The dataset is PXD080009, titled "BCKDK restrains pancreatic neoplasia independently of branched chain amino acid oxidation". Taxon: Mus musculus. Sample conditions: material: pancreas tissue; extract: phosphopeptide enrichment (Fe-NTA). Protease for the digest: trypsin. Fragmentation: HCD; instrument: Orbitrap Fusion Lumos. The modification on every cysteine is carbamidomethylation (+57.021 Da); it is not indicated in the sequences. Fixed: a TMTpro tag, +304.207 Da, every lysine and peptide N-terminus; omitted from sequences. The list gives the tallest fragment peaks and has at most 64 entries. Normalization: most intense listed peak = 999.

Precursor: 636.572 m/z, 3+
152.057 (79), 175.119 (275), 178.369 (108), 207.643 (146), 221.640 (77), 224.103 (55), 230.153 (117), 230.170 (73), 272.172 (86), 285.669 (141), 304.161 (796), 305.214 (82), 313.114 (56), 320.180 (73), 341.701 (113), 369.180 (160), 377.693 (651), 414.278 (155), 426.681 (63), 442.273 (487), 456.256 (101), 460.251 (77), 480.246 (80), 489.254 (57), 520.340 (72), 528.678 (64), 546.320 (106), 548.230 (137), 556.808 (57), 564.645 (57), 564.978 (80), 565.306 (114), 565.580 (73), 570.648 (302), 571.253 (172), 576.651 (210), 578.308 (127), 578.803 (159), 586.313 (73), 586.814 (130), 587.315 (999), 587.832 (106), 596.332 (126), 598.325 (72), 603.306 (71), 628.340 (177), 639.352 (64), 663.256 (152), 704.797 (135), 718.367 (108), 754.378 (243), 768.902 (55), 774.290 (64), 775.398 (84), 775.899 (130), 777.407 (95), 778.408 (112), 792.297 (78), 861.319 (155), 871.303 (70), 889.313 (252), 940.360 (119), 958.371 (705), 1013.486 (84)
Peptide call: HQS[+79.9663]DPS[+79.9663]EDEDER (0.99)
PTMs: phosphorylation on S3 and phosphorylation on S6
Elemental formula: C63[13C]7H109N19[15N]2O37P2
Calculated mass: 1906.6944 Da
Share of listed intensity explained: 43%
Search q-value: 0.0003
Species: Mus musculus
Order not fixed by the main ion series: S3-D4, P5-S6, E9-D10
Fragment annotation: 175.119 y1, 221.640 b1++, 285.669 b2++, 304.161 y2, 305.214 intact tag, 320.180 b3-H3PO4++, 377.693 b4-H3PO4++, 414.278 a1, 426.681 b4++, 442.273 b1, 528.678 y8++, 548.230 y4, 639.352 b3-H3PO4, 663.256 y5, 754.378 b4-H3PO4, 774.290 y6-H2O, 792.297 y6, 861.319 y7-H3PO4, 958.371 y8-H3PO4